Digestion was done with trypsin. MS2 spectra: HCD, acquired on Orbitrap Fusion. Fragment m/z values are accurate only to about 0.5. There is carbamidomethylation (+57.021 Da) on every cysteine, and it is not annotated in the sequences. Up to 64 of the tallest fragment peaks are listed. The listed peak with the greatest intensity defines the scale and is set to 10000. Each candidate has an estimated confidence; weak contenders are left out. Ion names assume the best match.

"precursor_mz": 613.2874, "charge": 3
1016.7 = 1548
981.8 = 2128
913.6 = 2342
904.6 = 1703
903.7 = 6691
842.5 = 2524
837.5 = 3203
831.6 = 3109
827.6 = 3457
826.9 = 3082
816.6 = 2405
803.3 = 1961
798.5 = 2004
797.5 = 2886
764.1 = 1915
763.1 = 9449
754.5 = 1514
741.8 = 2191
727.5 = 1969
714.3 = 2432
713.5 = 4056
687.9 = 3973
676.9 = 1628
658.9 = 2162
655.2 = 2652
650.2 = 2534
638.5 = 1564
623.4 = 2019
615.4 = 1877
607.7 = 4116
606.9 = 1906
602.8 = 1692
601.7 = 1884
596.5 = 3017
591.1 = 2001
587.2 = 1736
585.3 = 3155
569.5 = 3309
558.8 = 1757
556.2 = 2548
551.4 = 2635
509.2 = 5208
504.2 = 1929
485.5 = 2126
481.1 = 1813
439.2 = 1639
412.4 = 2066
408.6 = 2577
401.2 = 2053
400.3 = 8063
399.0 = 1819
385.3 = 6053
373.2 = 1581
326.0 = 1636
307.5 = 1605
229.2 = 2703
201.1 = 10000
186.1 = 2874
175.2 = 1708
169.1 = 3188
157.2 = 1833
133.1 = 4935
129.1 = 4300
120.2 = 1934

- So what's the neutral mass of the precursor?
  1836.840 Da [(m/z − 1.00728) × 3].

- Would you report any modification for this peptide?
  No modifications to list.

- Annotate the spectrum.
  385.3 y3
713.5 y6
842.5 y7
913.6 y8
754.5 y12^2
650.2 b6
326.0 b6^2
797.5 b7
727.5 b13^2
129.1 y1-H2O
837.5 b15-H2O^2
607.7 precursor-H2O^3
120.2 F immonium
714.3 y6 iso1

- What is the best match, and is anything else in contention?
  GSADRYFQAEVNDTHK 0.99